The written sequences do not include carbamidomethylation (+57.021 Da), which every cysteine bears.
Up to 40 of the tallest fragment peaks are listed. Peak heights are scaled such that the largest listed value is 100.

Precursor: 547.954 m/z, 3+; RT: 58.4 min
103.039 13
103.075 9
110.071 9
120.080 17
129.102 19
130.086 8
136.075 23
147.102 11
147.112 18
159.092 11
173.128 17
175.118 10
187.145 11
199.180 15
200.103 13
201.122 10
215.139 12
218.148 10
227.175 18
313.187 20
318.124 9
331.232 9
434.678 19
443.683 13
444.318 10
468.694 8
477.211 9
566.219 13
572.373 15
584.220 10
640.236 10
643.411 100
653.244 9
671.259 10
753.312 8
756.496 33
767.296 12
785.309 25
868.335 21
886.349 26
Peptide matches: {"(ac)-SHDTTSNTLAQLLAK": 0.99}
Mods: acetylation on the N-terminus; From protein: Caveolae-associated protein 3 (CAVIN3, Q969G5); Location: 70-84; Species: Homo sapiens; Observed mass: 1640.840 Da; Residues the ladder does not order: S1-S6
Annotated peaks: 147.112 y(1) +K; 218.148 y(2) +A; 331.232 y(3) +L; 444.318 y(4) +L; 572.373 y(5) +Q; 643.411 y(6) +A; 756.496 y(7) +L; 671.259 b(6); 785.309 b(7) +N; 886.349 b(8) +T; 443.683 b(8)²⁺; 129.102 y(1)-H2O; 130.086 y(1)-NH3; 201.122 y(2)-NH3; 566.219 b(5)-H2O; 653.244 b(6)-H2O; 767.296 b(7)-H2O; 868.335 b(8)-H2O; 434.678 b(8)-H2O²⁺; 187.145 int TL-CO; 199.180 int LL-CO; 200.103 int AQ; 215.139 int TL; 227.175 int LL; 313.187 int LAQ; 110.071 imm H

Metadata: Taxon: Homo sapiens. Protease for the digest: trypsin. MS/MS fragmentation: HCD.